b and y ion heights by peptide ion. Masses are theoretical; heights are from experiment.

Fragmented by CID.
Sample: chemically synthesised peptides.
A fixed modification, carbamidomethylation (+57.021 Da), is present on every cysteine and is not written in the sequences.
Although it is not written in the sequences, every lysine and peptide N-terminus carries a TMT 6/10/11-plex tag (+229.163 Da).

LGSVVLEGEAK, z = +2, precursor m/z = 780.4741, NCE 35
343.254 (0.16) <b1>
376.276 (0.25) <y1>
400.276 (0.13) <b2>
447.313 (0.54) <y2>
487.308 (0.40) <b3>
576.355 (0.08) <y3>
586.376 (0.59) <b4>
633.377 (1.00) <y4>
685.445 (0.78) <b5>
762.419 (0.54) <y5>
798.529 (0.36) <b6>
875.504 (0.65) <y6>
927.571 (0.70) <b7>
974.572 (0.65) <y7>
984.593 (0.14) <b8>
1073.640 (0.16) <y8>
1113.635 (0.43) <b9>
1160.672 (0.15) <y9>
1184.672 (0.16) <b10>
1217.694 (0.44) <y10>

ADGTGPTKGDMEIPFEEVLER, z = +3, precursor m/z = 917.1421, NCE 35
301.207 (0.03) <b1>
416.234 (0.28) <b2>
417.246 (0.07) <y3>
473.256 (0.03) <b3>
516.314 (0.08) <y4>
574.303 (0.04) <b4>
593.845 (0.08) <b8^2+>
622.356 (0.03) <b9^2+>
630.827 (0.01) <y10^2+>
631.325 (0.08) <b5>
645.357 (0.09) <y5>
679.869 (1.00) <b10^2+>
728.378 (0.02) <b6>
745.390 (0.10) <b11^2+>
774.399 (0.02) <y6>
782.372 (0.01) <y13^2+>
809.911 (0.39) <b12^2+>
829.425 (0.03) <b7>
866.453 (0.36) <b13^2+>
961.001 (0.02) <y14^2+>
988.514 (0.04) <b15^2+>
1011.524 (0.01) <y15^2+>
1018.520 (0.47) <y8>
1053.035 (0.11) <b16^2+>
1060.051 (0.09) <y16^2+>
1088.562 (0.12) <y17^2+>
1117.556 (0.23) <b17^2+>
1131.604 (0.15) <y9>
1139.085 (0.03) <y18^2+>
1167.596 (0.41) <y19^2+>
1186.683 (0.02) <b8>
1223.632 (0.03) <b19^2+>
1225.109 (0.10) <y20^2+>
1243.705 (0.01) <b9>
1260.647 (0.14) <y10>
1288.154 (0.21) <b20^2+>
1358.732 (0.01) <b10>
1391.688 (0.39) <y11>
1506.714 (0.02) <y12>
1563.736 (0.06) <y13>
1731.899 (0.02) <b13>

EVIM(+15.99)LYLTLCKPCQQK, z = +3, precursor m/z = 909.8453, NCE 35
376.276 (0.02) <y1>
458.281 (0.02) <b2>
571.365 (0.02) <b3>
623.871 (0.02) <y6^2+>
718.401 (0.01) <b4>
760.428 (0.02) <y8^2+>
810.952 (0.03) <y9^2+>
831.485 (0.02) <b5>
867.494 (0.02) <y10^2+>
889.476 (1.00) <y5>
920.030 (0.02) <b11^2+>
949.026 (0.01) <y11^2+>
1005.568 (0.02) <y12^2+>
1135.627 (0.02) <y14^2+>
1176.630 (0.02) <b15^2+>

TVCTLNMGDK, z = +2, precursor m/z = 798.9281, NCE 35
331.218 (0.16) <b1>
376.276 (1.00) <y1>
430.286 (0.23) <b2>
491.303 (0.21) <y2>
504.273 (0.08) <y7^2+>
548.324 (0.19) <y3>
590.317 (0.12) <b3>
633.823 (0.04) <y9^2+>
679.365 (0.29) <y4>
691.365 (0.32) <b4>
793.408 (0.01) <y5>
804.449 (0.12) <b5>
906.492 (0.18) <y6>
918.492 (0.25) <b6>
1007.539 (0.22) <y7>
1049.532 (0.14) <b7>
1106.554 (0.16) <b8>
1167.570 (0.26) <y8>
1221.581 (0.85) <b9>
1266.638 (0.16) <y9>

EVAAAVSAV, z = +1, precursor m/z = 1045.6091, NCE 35
359.213 (0.06) <b1>
458.281 (0.10) <b2>
529.318 (0.19) <b3>
600.355 (0.40) <b4>
671.393 (0.72) <b5>
770.461 (1.00) <b6>
857.493 (0.47) <b7>
928.530 (0.37) <b8>

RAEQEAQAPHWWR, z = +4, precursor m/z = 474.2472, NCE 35
175.119 (0.04) <y1>
193.639 (0.01) <b1^2+>
293.679 (0.08) <b3^2+>
342.672 (0.13) <y4^2+>
357.708 (0.03) <b4^2+>
361.198 (0.13) <y2>
391.198 (0.27) <y5^2+>
422.230 (0.17) <b5^2+>
426.717 (0.04) <y6^2+>
449.904 (0.30) <b10^3+>
457.308 (0.21) <b2>
511.930 (0.12) <b11^3+>
521.778 (0.55) <b7^2+>
526.265 (0.08) <y8^2+>
547.278 (0.55) <y3>
557.296 (1.00) <b8^2+>
573.957 (0.08) <b12^3+>
586.351 (0.03) <b3>
590.786 (0.03) <y9^2+>
605.823 (0.06) <b9^2+>
654.815 (0.02) <y10^2+>
674.352 (0.07) <b10^2+>
684.336 (0.16) <y4>
781.389 (0.13) <y5>
852.426 (0.02) <y6>
914.489 (0.01) <b6>

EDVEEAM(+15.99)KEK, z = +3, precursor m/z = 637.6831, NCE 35
474.240 (1.00) <b2>
540.828 (0.33) <y5^2+>
605.349 (0.67) <y6^2+>
719.405 (1.00) <y8^2+>
768.387 (0.33) <b9^2+>

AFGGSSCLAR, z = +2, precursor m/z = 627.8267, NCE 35
246.156 (0.04) <y2>
301.207 (0.66) <b1>
359.240 (0.21) <y3>
404.193 (0.01) <y8^2+>
448.276 (0.40) <b2>
477.727 (0.03) <y9^2+>
505.297 (0.29) <b3>
519.271 (0.06) <y4>
562.319 (0.26) <b4>
606.303 (0.31) <y5>
649.351 (0.22) <b5>
693.335 (0.08) <y6>
736.383 (0.20) <b6>
750.356 (0.31) <y7>
807.378 (0.77) <y8>
896.413 (0.48) <b7>
954.446 (1.00) <y9>
1009.497 (0.45) <b8>
1080.535 (0.50) <b9>